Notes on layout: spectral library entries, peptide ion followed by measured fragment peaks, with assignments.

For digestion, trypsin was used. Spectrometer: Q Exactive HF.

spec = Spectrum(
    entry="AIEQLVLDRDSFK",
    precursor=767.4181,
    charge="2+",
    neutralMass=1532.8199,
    msms=[(120.081,0.14,"Imm-F"),(129.066,0.12),(129.102,0.21,"y1-H2O+"),(130.086,0.19,"y1-NH3+"),(136.075,0.10),(147.112,0.30,"y1+"),(157.133,1.00,"a2+"),(183.148,0.12),(185.128,0.61,"b2+"),(210.025,0.10),(210.725,0.14),(224.041,0.11),(240.097,0.25,"internal-EQ-H2O"),(258.108,0.35,"internal-EQ"),(294.180,0.12,"y2+"),(314.171,0.18,"b3+"),(331.197,0.12),(353.181,0.14,"internal-IEQ-H2O"),(371.191,0.18,"internal-IEQ"),(381.210,0.16,"y3+"),(436.713,0.12),(442.228,0.29,"b4+"),(533.238,0.24),(555.310,0.17,"b5+"),(602.324,0.17,"y10-NH3++"),(652.340,0.35,"y5+"),(666.354,0.11,"y11-H2O++"),(666.844,0.12,"y11-NH3++"),(675.354,0.26,"y11++"),(763.398,0.15),(872.417,0.26),(880.450,0.65,"y7+"),(979.519,0.88,"y8+"),(1082.551,0.12),(1092.602,0.44,"y9+"),(1153.620,0.15,"b10+"),(1203.633,0.12,"y10-NH3+"),(1220.656,0.22,"y10+"),(1240.639,0.10,"b11+"),(1349.706,0.19,"y11+")]
)
Confidence: 99%

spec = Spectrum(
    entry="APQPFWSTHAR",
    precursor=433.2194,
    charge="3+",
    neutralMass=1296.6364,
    msms=[(101.071,0.34,"Imm-Q"),(110.071,0.21,"Imm-H"),(115.086,0.62),(120.080,0.55,"Imm-F"),(130.064,0.20),(136.075,0.60),(141.102,0.40,"a2+"),(143.117,0.25),(147.112,0.22),(159.091,0.82,"Imm-W"),(169.096,0.24,"b2+"),(173.127,0.28),(175.118,0.63,"y1+"),(185.164,0.46),(198.123,0.21,"internal-PQ-CO"),(209.943,0.35),(210.025,0.21),(217.133,0.75,"internal-PF-CO"),(224.040,0.52),(226.036,0.22),(226.117,0.49,"internal-PQ"),(231.112,0.23),(245.128,0.35,"internal-PF"),(246.155,0.20,"y2+"),(359.203,0.58),(367.196,0.24),(371.708,0.63),(383.214,0.26,"y3+"),(484.260,0.40,"y4+"),(490.241,0.21),(501.248,0.25,"y8++"),(503.281,0.23),(553.274,0.21),(556.271,0.25,"y9-H2O++"),(571.292,0.92,"y5+"),(653.305,0.80),(666.342,0.37),(753.378,0.48),(757.371,1.00,"y6+"),(904.435,0.58,"y7+")]
)
Confidence: 99%

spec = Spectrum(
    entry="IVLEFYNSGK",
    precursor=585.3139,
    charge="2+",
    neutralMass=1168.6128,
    msms=[(110.071,0.16),(115.021,0.11),(120.080,0.12,"Imm-F"),(129.101,0.13,"y1-H2O+"),(136.076,0.12,"Imm-Y"),(143.117,0.36),(147.112,0.07,"y1+"),(160.042,0.22),(167.019,0.85),(171.112,0.29),(175.118,0.16),(185.164,0.56,"a2+"),(197.127,0.07),(201.122,0.08),(208.045,0.26),(213.159,0.31,"b2+"),(215.138,0.16),(224.040,1.00),(229.116,0.06),(243.133,0.15),(244.128,0.35),(265.066,0.16),(291.164,0.07,"y3+"),(300.154,0.21),(342.201,0.06,"internal-VLE"),(405.206,0.12,"y4+"),(408.216,0.15),(541.342,0.55),(568.271,0.09,"y5+"),(603.343,0.18),(656.376,0.13),(657.367,0.06),(715.336,0.20,"y6+"),(718.364,0.07),(755.440,0.12),(815.421,0.57),(844.371,0.14,"y7+"),(868.512,0.07),(928.500,0.07),(957.464,0.22,"y8+")]
)
Confidence: 99%

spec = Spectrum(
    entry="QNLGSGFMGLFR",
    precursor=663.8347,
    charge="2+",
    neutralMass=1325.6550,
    msms=[(101.071,0.18,"a1+"),(116.052,0.13),(120.080,0.20,"Imm-F"),(129.102,0.19),(134.993,0.09),(136.075,0.08),(147.112,0.08),(175.118,0.30,"y1+"),(181.060,0.13),(197.103,0.08),(198.086,0.21),(200.138,0.07,"internal-NL-CO"),(224.040,0.23),(225.098,0.34,"b2-H2O+"),(226.082,0.27,"b2-NH3+"),(228.134,0.11,"internal-NL"),(243.108,0.28,"b2+"),(294.144,0.10),(310.175,0.06),(311.171,0.15),(322.185,0.10,"y2+"),(338.179,0.09,"b3-H2O+"),(339.165,0.14,"b3-NH3+"),(356.191,0.08,"b3+"),(379.167,0.06),(396.185,0.09,"b4-NH3+"),(440.972,0.08),(492.292,0.26,"y4+"),(623.332,0.28,"y5+"),(646.315,0.09),(654.825,0.21,"precursor-H2O++"),(770.397,0.16,"y6+"),(827.420,0.39,"y7+"),(914.454,0.36,"y8+"),(944.492,0.09),(954.453,0.07,"y9-NH3+"),(971.474,1.00,"y9+"),(982.531,0.07),(1084.557,0.42,"y10+"),(1198.609,0.10,"y11+")]
)
Confidence: 99%

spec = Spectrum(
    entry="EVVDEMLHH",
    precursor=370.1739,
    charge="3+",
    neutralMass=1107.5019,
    msms=[(102.055,0.13,"a1+"),(104.053,0.12,"Imm-M"),(110.071,0.56,"Imm-H"),(120.080,0.18),(129.102,0.19),(130.086,0.11),(136.075,0.13),(138.091,0.11),(147.112,0.13),(155.117,0.09),(156.076,0.50,"y1+"),(167.055,0.09),(169.096,0.13),(173.128,0.51),(175.118,0.13),(183.112,1.00),(187.107,0.14),(201.123,0.21,"a2+"),(210.108,0.09),(215.102,0.18),(217.081,0.24),(245.076,0.23),(251.149,0.14),(260.196,0.10),(268.977,0.08),(275.124,0.39,"y2-H2O+"),(279.096,0.09),(285.008,0.78),(293.134,0.18,"y2+"),(299.061,0.11),(303.019,0.09),(324.649,0.12,"y5-H2O++"),(355.069,0.81),(382.192,0.12,"internal-MLH"),(406.219,0.16,"y3+"),(537.258,0.21,"y4+"),(538.284,0.20),(626.258,0.09),(666.299,0.11,"y5+"),(781.326,0.21,"y6+")]
)
Confidence: 99%